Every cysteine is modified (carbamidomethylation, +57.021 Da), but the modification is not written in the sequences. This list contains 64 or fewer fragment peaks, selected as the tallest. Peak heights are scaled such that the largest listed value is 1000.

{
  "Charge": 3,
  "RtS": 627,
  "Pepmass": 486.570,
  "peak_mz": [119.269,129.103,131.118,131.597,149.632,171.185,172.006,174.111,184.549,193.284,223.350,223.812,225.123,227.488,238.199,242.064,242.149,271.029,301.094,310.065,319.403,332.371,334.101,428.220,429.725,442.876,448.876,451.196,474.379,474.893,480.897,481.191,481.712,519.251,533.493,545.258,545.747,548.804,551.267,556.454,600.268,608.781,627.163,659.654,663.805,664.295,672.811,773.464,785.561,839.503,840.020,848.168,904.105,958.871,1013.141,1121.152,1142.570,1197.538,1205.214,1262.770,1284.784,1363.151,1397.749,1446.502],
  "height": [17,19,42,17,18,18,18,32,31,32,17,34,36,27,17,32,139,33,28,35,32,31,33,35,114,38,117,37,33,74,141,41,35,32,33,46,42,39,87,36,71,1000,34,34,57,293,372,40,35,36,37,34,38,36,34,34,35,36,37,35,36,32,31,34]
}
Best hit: IQDQDSPREQNK - 90%
Modifications: none | Elemental formula: C58H96N20O24 | Measured neutral mass: 1456.688 Da
Labelled peaks: 429.725 [y7++], 551.267 [y9++], 608.781 [y10++], 672.811 [y11++], 448.876 [y11+++], 242.149 [b2], 600.268 [b5], 1197.538 [b10], 129.103 [y1-H2O], 663.805 [y11-H2O++], 664.295 [y11-NH3++], 225.123 [b2-NH3], 480.897 [p-NH3+++]

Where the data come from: Recorded for this sample: run type: standard. For these spectra the fragmentation method was HCD. The peptides are synthetic standards.